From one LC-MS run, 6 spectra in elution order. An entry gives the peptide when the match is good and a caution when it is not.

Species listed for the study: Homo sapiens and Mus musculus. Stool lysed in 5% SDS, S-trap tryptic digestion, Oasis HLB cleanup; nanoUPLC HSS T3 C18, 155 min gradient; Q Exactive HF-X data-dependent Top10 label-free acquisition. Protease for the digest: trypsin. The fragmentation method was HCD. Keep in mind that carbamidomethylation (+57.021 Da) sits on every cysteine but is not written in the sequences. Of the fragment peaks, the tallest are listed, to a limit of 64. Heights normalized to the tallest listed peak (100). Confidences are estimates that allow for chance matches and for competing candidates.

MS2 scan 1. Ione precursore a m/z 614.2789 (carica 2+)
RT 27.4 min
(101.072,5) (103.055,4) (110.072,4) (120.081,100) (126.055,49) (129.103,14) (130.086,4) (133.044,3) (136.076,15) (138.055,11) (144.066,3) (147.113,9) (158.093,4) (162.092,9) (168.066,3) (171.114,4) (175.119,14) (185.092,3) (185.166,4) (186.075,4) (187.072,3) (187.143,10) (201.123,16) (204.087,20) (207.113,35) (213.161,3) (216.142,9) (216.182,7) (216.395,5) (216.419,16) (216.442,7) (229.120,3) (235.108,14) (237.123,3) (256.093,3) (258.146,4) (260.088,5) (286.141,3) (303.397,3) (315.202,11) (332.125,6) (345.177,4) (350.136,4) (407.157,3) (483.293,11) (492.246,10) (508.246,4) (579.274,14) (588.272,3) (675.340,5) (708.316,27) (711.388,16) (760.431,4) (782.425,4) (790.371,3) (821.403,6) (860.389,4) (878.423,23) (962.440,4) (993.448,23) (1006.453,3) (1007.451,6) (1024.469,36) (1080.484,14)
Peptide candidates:
1) FSDGLESN[HexNAc]R (fairly high, 90%)
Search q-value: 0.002; Residues whose order the peaks leave open: none
Fragment ions:
imm(F) 120.081
a2 207.113
y4 708.316
y7 993.448
y6 878.423
y3 579.274
b2 235.108
y8 1080.484
y1 175.119
y2 492.246
b3-H2O 332.125
y5 821.403
int(SDG) 260.088
int(GL) 171.114
b3 350.136
y1-NH3 158.093
int(DGL) 286.141
b4 407.157

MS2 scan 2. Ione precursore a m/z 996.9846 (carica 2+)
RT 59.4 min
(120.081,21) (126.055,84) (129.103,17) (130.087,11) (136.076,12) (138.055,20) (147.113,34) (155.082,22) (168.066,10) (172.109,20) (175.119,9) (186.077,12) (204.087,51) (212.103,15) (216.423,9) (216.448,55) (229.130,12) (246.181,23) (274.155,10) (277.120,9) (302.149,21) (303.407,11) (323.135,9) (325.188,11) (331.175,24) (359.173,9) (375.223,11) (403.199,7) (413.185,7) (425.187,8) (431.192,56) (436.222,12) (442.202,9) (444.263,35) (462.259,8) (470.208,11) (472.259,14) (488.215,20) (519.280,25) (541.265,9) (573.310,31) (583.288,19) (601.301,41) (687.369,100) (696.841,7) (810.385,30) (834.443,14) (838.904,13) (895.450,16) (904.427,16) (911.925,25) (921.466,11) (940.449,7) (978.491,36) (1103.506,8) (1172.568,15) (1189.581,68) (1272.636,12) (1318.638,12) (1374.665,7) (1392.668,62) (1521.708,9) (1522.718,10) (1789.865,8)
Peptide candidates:
1) LGPGFEPN[HexNAc]GSFPAGSEVK (fairly high, 90%)
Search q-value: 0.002; Taxon: Mus musculus; Residues whose order the peaks leave open: P3-G4, P7-N8, P12-A13
Fragment ions:
y7 687.369
y12 1392.668
int(PGFE) 431.192
b6 601.301
y10 978.491
a5 444.263
y1 147.113
y16^2 911.925
y5 519.280
y2 246.181
int(PGF) 302.149
imm(F) 120.081
b6-H2O 583.288
y1-H2O 129.103
y9-NH3 904.427
int(GPG) 212.103
b5 472.259
y8 834.443
y3 375.223
b4 325.188
y9 921.466
y1-NH3 130.087
y13 13C 1522.718
int(GPGF) 359.173
int(PAGSEV) 541.265
y13 1521.708
y4 462.259
int(SFPA) 403.199
y17^2 940.449
y12^2 696.841
y12-H2O 1374.665

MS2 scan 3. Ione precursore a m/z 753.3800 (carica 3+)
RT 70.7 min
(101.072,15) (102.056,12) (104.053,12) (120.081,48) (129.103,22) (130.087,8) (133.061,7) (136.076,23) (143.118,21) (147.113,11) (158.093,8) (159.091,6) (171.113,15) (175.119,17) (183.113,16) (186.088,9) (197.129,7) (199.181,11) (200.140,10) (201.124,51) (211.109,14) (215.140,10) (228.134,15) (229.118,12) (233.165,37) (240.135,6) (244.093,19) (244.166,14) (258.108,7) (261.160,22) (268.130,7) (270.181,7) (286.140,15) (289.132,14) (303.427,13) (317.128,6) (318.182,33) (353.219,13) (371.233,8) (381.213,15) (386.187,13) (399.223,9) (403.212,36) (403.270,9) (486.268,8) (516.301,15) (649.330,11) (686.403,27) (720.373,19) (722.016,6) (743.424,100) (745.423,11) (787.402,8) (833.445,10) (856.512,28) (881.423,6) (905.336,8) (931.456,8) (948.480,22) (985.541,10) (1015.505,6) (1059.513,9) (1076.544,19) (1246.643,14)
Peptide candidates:
1) EVGLVCKN[Deamidated]EDQEIGGIIPMR (medium, 65%)
2) EVGLVCKNEDQ[Deamidated]EIGGIIPMR (very low, 15%)
Fragment ions for the first candidate:
y7 743.424
a2 201.124
y3 403.212
y8 856.512
y6 686.403
int(GL-CO) 143.118
int(DQ) 244.093
y1 175.119
b3 286.140
int(IGG) 228.134
imm(Q) 101.072
int(GL) 171.113
y4 516.301
b4-H2O 381.213
y2-NH3 289.132
b2-H2O 211.109
y3-NH3 386.187
b2 229.118
imm(M) 104.053
a1 102.056
y9 985.541
b4 399.223
y1-NH3 158.093
b3-H2O 268.130
int(VGL) 270.181
int(QE) 258.108
y18^2 1015.505

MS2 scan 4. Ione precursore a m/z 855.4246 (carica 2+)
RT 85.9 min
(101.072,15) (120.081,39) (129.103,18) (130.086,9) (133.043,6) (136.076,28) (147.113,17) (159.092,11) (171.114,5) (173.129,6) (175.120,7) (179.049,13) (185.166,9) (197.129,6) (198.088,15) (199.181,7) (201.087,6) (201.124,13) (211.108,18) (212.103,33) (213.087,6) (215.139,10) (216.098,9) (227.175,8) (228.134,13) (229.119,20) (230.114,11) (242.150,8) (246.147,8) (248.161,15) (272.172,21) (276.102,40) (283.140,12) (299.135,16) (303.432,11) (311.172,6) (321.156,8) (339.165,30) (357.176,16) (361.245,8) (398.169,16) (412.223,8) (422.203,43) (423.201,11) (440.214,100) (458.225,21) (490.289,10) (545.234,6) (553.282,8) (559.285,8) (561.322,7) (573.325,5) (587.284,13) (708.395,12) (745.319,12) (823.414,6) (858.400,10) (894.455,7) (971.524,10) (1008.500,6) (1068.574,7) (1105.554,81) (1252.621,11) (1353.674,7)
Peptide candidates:
1) [Formyl]-LSQTFPNADFAEITK (medium, 70%)
2) LS[Formyl]QTFPNADFAEITK (very low, 20%)
Taxon: Mus musculus
Fragment ions for the first candidate:
b4-H2O 440.214
y10 1105.554
imm(F) 120.081
int(PN) 212.103
b3-H2O 339.165
b4 458.225
b2 229.119
b2-H2O 211.108
y1-H2O 129.103
y1 147.113
b3 357.176
int(PNAD) 398.169
imm(Q) 101.072
y2 248.161
int(SQ-H2O) 198.088
a2 201.124
b5-H2O 587.284
int(PNA) 283.140
y6 708.395
int(QT) 230.114
y11 1252.621
int(IT) 215.139
y4 490.289
int(SQ) 216.098
y1-NH3 130.086
y3 361.245
y10^2 553.282
y5 561.322
y8 894.455
y12 1353.674
int(PNADF) 545.234
y9 1008.500
int(AE) 201.087
y7 823.414
int(IT-H2O) 197.129

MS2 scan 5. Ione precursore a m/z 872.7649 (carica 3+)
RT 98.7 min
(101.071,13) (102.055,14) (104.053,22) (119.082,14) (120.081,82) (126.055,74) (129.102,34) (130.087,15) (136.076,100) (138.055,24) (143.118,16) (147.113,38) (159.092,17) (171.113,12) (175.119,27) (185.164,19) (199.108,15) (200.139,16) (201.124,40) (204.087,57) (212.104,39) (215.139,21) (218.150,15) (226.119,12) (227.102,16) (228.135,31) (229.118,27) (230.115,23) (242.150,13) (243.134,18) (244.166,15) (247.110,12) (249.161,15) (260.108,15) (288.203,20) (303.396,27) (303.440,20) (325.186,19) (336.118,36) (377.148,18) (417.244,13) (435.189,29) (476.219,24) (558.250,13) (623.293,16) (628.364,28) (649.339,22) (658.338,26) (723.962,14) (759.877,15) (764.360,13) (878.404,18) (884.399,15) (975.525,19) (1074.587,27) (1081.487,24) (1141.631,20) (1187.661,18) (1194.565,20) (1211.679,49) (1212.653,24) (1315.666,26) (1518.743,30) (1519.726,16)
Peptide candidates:
1) TQM[Oxidation]VFFNLTPNLIN[HexNAc]DTMELR (fairly high, 85%)
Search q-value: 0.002; Taxon: Mus musculus; Residues whose order the peaks leave open: T1-Q2, F6-N7, L8-T9, P10-L12, T16-M17
Fragment ions:
imm(F) 120.081
b2-H2O 212.104
y11 1518.743
y1 175.119
int(NLIN[HexNAc]) 658.338
b4 476.219
y7 1081.487
b2 230.115
y5 649.339
imm(M) 104.053
y2 288.203
y8 1194.565
int(PNL) 325.186
b3 377.148
b5 623.293
b7 884.399
y11^2 759.877
imm(E) 102.055
y3 417.244
imm(Q) 101.071
y6 764.360

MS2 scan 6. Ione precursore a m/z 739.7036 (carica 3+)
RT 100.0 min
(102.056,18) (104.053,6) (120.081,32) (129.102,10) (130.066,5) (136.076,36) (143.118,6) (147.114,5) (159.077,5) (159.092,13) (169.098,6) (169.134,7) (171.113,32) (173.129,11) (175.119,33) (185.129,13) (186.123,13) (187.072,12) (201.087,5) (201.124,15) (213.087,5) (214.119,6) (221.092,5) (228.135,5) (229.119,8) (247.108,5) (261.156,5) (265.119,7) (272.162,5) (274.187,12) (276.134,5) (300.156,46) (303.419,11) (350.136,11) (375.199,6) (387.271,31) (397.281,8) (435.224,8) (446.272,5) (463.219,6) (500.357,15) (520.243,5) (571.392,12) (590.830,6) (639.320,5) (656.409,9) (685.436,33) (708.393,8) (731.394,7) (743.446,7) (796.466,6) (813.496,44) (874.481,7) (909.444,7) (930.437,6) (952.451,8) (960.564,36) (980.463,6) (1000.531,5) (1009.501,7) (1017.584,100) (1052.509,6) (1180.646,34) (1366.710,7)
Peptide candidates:
1) LSISGNYNLETLMSPLGITR, carrying a calcium ion in place of two protons (+37.947 Da) at an undetermined site (low, 40%)
Fragment ions:
imm(Y) 136.076
y1 175.119
b2 201.124
y3-H2O^2 186.123
a2 173.129
y6 656.409
y17^2 952.451
y8 874.481
y7 743.446
imm(M) 104.053
y19^2 1052.509
y4 446.272